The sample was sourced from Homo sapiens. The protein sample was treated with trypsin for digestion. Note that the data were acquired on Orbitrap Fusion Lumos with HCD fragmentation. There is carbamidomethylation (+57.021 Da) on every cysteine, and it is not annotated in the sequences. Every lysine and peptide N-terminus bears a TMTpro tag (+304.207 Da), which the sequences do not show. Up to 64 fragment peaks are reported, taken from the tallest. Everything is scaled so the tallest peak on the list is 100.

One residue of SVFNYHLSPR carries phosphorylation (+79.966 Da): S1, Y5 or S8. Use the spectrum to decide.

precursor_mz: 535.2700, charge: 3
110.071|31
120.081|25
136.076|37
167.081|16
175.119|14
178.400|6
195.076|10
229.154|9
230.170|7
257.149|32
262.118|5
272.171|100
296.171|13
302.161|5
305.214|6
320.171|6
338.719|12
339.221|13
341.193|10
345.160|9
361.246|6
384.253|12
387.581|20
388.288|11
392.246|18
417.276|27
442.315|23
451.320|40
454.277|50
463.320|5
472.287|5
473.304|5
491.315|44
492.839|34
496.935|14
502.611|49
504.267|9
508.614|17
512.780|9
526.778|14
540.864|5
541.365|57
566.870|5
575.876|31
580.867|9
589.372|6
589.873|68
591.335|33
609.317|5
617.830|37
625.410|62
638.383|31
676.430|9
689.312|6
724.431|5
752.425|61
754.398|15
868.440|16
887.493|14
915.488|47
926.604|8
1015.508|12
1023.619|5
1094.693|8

Evidence: y5(2+) at 345.160, b6(2+) at 526.778 and b5 at 915.488. Fits S8. Does not fit Y5. Take b2 at 491.315, b4 at 752.425 and b5 at 915.488: this evidence fits S8 and not S1. The modified residue is S8: SVFNYHLS(ph)PR.

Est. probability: 99%
Peak labels: 272.171: y2, 752.425: b4, 454.277: y4-H3PO4, 502.611: parent-H3PO4(3+), 915.488: b5, 491.315: b2, 617.830: b8-H3PO4(2+), 136.076: imm(Y), 591.335: y5-H3PO4, 638.383: b3, 110.071: imm(H), 120.081: imm(F), 392.246: b1, 868.440: y7-H3PO4, 754.398: y6-H3PO4, 887.493: a5, 175.119: y1, 526.778: b6(2+), 296.171: y5-H3PO4(2+), 1015.508: y8-H3PO4, 341.193: y3-H3PO4, 345.160: y5(2+), 689.312: y5, 305.214: whole tag, 473.304: b2-H2O, 724.431: a4, 262.118: int FN, 463.320: a2